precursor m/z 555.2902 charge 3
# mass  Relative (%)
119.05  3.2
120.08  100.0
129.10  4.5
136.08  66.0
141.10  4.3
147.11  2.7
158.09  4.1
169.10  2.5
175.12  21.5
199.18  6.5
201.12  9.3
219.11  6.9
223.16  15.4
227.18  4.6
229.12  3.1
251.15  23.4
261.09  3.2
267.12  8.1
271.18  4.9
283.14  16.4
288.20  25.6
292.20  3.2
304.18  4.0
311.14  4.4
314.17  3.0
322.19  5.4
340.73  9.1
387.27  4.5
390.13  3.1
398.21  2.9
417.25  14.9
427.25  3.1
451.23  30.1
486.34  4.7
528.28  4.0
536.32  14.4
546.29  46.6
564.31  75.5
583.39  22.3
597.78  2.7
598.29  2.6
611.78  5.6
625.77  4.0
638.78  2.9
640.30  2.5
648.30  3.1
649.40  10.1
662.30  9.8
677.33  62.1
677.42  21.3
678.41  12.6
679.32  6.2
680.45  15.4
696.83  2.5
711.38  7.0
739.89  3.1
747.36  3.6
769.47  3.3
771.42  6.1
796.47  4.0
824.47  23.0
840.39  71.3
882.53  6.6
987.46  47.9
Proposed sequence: HIAELIFYMEELR
Match probability: 99%
PTMs: none; Chemical formula: C77H118N18O21S; Error: +2.9 ppm; Backbone bonds with an ion: 11 of 12; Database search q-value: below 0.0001; Protein: Nck-associated protein 1 (NCKAP1, Q9Y2A7); Species: Homo sapiens; Neutral mass: 1662.849 Da; Residues the ladder does not order: H1-I2
Assignments: 120.08 (F immonium), 136.08 (Y immonium), 158.09 (y1-NH3), 175.12 (y1), 199.18 (internal LI-CO), 223.16 (a2), 227.18 (internal LI), 251.15 (b2), 261.09 (internal ME), 271.18 (y2-NH3), 283.14 (internal FY-CO), 288.20 (y2), 304.18 (b3-H2O), 311.14 (internal FY), 314.17 (internal IAE), 322.19 (b3), 390.13 (internal MEE), 417.25 (y3), 427.25 (internal IAEL), 451.23 (b4), 536.32 (a5), 546.29 (y4), 564.31 (b5), 677.33 (y5), 796.47 (a7), 824.47 (b7), 840.39 (y6), 987.46 (y7)

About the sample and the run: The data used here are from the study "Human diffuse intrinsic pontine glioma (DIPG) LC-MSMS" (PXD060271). The biological source of the sample is Homo sapiens. Whole cell lysates pulled down with anti-Flag affinity gel; eluates run on SDS-PAGE, Coomassie-stained, all bands excised and in-gel digested; LC-MS/MS on Q Exactive HF; proteins searched against human UniProt at 1% FDR. Protease used: trypsin. Spectra were recorded on Q Exactive HF using HCD fragmentation.